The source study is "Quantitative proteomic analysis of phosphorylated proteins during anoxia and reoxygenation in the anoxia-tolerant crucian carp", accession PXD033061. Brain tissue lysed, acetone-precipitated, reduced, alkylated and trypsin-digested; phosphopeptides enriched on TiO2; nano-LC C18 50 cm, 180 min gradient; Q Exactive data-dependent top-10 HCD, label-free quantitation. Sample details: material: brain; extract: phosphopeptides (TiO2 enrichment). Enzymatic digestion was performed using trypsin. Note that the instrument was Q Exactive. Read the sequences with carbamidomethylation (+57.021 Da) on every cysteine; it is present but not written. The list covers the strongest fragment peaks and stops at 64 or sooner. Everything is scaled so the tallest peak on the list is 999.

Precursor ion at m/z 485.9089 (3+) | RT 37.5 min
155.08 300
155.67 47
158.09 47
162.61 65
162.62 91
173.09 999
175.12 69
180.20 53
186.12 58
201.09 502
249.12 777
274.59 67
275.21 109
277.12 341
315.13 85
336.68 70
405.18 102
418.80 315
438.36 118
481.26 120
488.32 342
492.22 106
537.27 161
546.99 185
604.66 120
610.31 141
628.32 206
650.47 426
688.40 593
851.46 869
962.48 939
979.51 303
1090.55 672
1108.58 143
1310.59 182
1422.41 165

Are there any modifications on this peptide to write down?
Modifications to report: none.

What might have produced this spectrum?
AEFEQYAENVKK
Estimated probability: 99%

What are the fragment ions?
- a2, 173.09
- b2, 201.09
- int. EF-CO, 249.12
- y2, 275.21
- int. EF, 277.12
- int. AEN, 315.13
- int. FEQ, 405.18
- y8-H2O++, 481.26
- y4, 488.32
- y10++, 628.32
- y6, 688.40
- y7, 851.46
- y8-NH3, 962.48
- y9-H2O, 1090.55